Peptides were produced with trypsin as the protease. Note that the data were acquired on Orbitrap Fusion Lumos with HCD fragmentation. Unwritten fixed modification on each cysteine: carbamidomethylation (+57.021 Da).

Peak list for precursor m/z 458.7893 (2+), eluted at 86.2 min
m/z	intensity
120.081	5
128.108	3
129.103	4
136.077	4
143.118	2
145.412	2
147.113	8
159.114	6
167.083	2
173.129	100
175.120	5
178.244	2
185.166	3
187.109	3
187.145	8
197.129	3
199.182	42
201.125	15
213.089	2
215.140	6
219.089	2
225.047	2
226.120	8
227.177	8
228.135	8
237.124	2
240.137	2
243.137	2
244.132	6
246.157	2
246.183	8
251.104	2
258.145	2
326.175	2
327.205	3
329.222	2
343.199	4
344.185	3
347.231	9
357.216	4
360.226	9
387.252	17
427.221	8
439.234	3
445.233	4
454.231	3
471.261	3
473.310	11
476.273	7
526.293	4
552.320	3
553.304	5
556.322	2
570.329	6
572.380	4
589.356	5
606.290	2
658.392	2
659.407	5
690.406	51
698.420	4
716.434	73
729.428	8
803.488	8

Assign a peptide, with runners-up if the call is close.
LITIETVK
Est. probability: 0.99

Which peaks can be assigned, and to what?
{"147.113": "y_1", "246.183": "y_2", "347.231": "y_3", "476.273": "y_4", "589.356": "y_5", "690.406": "y_6", "803.488": "y_7", "227.177": "b_2", "129.103": "y_1-18", "329.222": "y_3-18", "199.182": "a_2", "326.175": "internal TIE-18", "344.185": "internal TIE", "445.233": "internal TIET"}
Likely also present: SIGSVLNVK (2+), giving b_2 201.125, b_3 258.145, y_3 360.226, y_4 473.310, y_5 572.380, y_7 716.434